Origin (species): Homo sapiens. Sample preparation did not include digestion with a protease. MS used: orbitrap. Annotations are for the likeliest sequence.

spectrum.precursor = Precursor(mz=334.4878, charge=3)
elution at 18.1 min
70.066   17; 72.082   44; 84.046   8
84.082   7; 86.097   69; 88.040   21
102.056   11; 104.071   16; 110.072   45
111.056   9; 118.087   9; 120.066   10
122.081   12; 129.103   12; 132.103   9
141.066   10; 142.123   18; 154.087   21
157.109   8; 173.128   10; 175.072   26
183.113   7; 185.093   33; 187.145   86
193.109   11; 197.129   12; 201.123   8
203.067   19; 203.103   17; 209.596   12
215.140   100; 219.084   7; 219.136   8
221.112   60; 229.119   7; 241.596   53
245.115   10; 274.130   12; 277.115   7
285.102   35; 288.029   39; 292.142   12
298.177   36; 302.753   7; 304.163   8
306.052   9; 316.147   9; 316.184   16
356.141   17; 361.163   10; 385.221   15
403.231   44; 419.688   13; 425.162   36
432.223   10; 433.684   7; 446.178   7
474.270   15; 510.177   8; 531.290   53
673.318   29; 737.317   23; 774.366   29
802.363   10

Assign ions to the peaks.
118.087 y1 +V, 403.231 y3 +RE, 474.270 y4 +A, 531.290 y5 +G, 285.102 b2 +HM[+15.9949], 356.141 b3 +A, 229.119 y2-H2O, 385.221 y3-H2O, 292.142 b3-CH4SO, 510.177 b5-H2O, 737.317 b7-H2O, 433.684 b8-H2O 2+, 72.082 immonium V, 84.046 immonium E-H2O, 88.040 immonium D, 102.056 immonium E, 110.072 immonium H

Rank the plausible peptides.
HM[+15.9949]ADGAREV
ID confidence: 0.99
Close rivals: nothing close

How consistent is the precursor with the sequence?
Referenced to the computed m/z of 334.4872, the error is +1.9 ppm.

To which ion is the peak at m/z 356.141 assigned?
m/z 356.141, ion b3, the first 3 residues (HMA), charge 1+.